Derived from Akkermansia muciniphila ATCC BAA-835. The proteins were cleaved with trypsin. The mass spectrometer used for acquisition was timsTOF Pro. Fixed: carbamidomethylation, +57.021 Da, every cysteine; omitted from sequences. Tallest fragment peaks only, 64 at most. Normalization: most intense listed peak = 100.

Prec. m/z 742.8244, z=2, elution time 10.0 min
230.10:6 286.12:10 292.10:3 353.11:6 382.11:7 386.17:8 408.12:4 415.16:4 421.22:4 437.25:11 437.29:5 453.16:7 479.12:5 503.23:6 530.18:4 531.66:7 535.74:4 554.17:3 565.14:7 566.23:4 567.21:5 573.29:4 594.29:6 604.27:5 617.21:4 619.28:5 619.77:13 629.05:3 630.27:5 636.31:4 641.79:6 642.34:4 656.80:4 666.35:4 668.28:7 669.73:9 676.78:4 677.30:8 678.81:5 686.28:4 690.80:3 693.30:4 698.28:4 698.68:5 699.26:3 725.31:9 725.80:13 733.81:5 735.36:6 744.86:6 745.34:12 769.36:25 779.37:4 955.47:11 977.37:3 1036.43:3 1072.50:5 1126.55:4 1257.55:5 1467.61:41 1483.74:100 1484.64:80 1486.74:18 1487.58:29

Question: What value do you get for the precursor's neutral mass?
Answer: With 1.00728 as the proton mass, (m/z − 1.00728) × 2 = 1483.634 Da.

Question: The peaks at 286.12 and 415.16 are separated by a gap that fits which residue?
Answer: Difference 129.04, in line with glutamate (E) (residue mass 129.04).

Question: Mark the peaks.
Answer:
- 286.12: b3+
- 415.16: b4+
- 437.25: y3+
- 530.18: b5+
- 535.74: y9++
- 617.21: b6+
- 619.77: y11-H2O++
- 677.30: y12-NH3++
- 698.28: b7-H2O+
- 699.26: b7-NH3+
- 733.81: parent-H2O++
- 769.36: y6+
- 955.47: y8+
- 977.37: b9+
- 1484.64: parent+

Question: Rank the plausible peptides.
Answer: NNGEDSVNM(ox)AVYR
Match confidence: 99%

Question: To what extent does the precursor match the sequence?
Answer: The error is -1.3 ppm relative to the theoretical m/z of 742.8254.

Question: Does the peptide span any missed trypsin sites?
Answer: Missed cleavages: none.

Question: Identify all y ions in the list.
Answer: y3, y6, y8 and y9.

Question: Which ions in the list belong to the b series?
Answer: b3, b4, b5, b6 and b9.